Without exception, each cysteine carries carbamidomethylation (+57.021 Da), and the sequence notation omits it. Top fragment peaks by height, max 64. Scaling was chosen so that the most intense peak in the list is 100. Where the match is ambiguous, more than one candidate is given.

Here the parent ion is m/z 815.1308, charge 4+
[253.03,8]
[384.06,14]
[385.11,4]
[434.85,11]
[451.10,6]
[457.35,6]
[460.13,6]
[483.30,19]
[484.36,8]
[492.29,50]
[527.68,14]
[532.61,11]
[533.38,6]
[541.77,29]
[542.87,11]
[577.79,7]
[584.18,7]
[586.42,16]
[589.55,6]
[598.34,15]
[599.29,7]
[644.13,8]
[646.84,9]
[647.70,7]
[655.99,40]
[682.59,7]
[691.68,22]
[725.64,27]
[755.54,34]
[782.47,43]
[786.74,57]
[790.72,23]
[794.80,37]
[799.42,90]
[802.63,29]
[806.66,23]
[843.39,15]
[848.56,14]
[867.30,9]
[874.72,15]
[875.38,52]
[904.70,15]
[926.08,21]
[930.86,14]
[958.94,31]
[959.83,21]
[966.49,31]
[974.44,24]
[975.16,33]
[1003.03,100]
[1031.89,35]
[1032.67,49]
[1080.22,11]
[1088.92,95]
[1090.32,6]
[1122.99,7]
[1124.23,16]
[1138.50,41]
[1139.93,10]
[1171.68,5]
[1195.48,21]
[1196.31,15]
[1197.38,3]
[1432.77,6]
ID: DHMVTM(ox)HDVLDAQWLYDNHK(+4)DESYLR(+6) 95%; alternatively DHM(ox)VTMHDVLDAQWLYDNHK(+4)DESYLR(+6) 5%
Positional isomers that this scan does not fully resolve.
Elemental formula: C135[13C]6H203[2H]4N39O46S2 | Precursor error: -0.3 ppm | Intensity explained: 48% | Cleavages seen: 16 of 25 | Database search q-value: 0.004 | Taxon: Homo sapiens | Precursor neutral mass: 3256.494 Da | Order not fixed by the main ion series: D1-H2, Y16-D17, N18-S23, Y24-R26
Annotation (first sequence): y17++ (1088.92); y13++ (875.38); b8++ (492.29); y18++ (1138.50); b11++ (655.99); y16++ (1031.89); b13++ (755.54); y23+++ (958.94); b9++ (541.77); y11++ (725.64); y15++ (974.44); b12++ (691.68); y22+++ (926.08); b10 (1195.48); b4 (483.30); y9++ (586.42); b10++ (598.34); y20+++ (843.39); b10 isotope (1196.31); b14++ (848.56); b3 (384.06); b7++ (434.85); b4 isotope (484.36); b2 (253.03); b5 (584.18); y3 (457.35); y11-NH3 (1432.77); y9 (1171.68); b3 isotope (385.11)

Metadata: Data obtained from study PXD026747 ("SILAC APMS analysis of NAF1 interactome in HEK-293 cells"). Sampled organism(s): Homo sapiens. Experimental condition: strain: Flp-In T-REx 293; material: cells; time: 3 h induction. The peptides come from proteins digested with trypsin. The spectra were recorded on LTQ Orbitrap Elite. Fragment masses are of low resolution, good to about 0.5 m/z.